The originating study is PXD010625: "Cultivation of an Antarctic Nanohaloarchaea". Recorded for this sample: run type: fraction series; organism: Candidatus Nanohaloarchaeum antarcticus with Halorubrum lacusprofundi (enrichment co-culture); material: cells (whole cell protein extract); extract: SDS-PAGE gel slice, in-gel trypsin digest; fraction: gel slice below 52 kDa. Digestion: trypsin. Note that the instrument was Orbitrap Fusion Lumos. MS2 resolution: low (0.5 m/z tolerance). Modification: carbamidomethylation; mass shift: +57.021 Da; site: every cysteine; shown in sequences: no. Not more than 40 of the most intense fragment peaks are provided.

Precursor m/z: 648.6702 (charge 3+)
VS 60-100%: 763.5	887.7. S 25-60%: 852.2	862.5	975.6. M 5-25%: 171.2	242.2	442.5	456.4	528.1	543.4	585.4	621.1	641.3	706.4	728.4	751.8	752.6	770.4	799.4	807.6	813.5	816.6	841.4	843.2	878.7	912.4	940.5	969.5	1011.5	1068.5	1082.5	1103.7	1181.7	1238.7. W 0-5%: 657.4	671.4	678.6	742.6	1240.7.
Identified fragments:
- y(4), 456.4
- y(5) +S, 543.4
- y(6) +Y, 706.4
- y(7) +G, 763.5
- y(8) +V, 862.5
- y(9) +L, 975.6
- y(10) +Q, 1103.7
- y(11) +H, 1240.7
- y(11)²⁺, 621.1
- y(12)²⁺ +D, 678.6
- y(13)²⁺ +F, 751.8
- y(14)²⁺ +E, 816.6
- y(15)²⁺ +A, 852.2
- y(16)²⁺ +A, 887.7
- b(2) +GL, 171.2
- b(3) +A, 242.2
- b(8), 841.4
- b(9) +Q, 969.5
- b(10) +L, 1082.5
- b(11) +V, 1181.7
- b(12) +G, 1238.7
- y(14)-H2O²⁺, 807.6
- y(16)-H2O²⁺, 878.7
- a(8), 813.5
Assignment: GLAAEFDHQLVGYSPLAR, probability 99%
Mass error: -0.7 ppm; Intensity explained: 82%; Bonds covered: 13 of 17; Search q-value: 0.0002; Precursor neutral mass: 1942.989 Da